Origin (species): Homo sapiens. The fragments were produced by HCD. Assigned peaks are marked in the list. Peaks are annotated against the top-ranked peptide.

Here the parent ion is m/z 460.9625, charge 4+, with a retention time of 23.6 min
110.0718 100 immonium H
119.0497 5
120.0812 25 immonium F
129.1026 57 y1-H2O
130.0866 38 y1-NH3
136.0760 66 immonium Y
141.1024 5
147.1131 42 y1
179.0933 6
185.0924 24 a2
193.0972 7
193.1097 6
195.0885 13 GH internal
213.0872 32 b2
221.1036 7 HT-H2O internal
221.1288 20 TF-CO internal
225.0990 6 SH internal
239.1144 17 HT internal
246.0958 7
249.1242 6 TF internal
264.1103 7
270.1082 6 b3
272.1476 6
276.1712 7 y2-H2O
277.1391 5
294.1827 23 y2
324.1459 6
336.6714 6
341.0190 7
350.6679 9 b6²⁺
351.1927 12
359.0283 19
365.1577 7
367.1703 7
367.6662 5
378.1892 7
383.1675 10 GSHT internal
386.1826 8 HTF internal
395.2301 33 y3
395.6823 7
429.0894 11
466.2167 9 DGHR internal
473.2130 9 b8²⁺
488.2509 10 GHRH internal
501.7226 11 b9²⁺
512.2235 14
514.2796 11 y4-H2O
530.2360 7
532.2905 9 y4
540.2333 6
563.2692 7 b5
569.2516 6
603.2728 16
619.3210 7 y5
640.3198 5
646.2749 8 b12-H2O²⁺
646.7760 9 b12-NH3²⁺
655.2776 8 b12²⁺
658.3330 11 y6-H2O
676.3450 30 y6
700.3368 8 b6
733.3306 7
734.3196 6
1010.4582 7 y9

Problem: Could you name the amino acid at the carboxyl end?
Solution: K, lysine.

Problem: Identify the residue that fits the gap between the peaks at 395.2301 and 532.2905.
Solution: Measured gap 137.0604 versus residue mass 137.0589: a match to histidine (H).

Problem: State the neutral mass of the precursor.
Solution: Applying (m/z − 1.00728) × 4 yields 1839.821 Da.

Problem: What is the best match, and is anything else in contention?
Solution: PDGHRHMNGYGSHTFK
Confidence: 0.99